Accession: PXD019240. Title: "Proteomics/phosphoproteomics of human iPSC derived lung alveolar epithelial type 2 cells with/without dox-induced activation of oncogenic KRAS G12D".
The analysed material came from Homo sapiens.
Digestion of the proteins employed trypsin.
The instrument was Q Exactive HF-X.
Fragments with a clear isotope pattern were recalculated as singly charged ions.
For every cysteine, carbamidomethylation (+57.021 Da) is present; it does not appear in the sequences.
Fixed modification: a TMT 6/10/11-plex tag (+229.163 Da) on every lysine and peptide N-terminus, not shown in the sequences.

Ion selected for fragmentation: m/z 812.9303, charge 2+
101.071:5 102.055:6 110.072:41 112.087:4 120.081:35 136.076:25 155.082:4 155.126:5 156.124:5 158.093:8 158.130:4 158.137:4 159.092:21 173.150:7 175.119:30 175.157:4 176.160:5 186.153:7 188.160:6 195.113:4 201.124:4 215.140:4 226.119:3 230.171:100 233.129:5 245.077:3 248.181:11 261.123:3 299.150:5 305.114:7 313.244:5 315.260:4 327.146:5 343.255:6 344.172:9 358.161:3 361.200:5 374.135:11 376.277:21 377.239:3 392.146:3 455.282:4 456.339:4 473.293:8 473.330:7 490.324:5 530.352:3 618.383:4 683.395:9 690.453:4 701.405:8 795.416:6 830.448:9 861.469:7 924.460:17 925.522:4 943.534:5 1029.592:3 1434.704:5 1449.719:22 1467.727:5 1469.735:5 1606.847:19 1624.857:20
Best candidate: ITAEGELYTWGR
How sure: 0.65
Competing matches: ITAEGELYTGWR (0.05)
Ion assignments (best match): cleaved tag (230.17), y1 (175.12), immonium Y (136.08), immonium W (159.09), parent (1624.86), y7 (924.46), b6 (830.45), b5-H2O (683.40), b5 (701.41), y1-NH3 (158.09), immonium E (102.06), b1 (343.26), y6 (795.42), b7 (943.53), immonium R-NH3 (112.09), b7-H2O (925.52), a1 (315.26)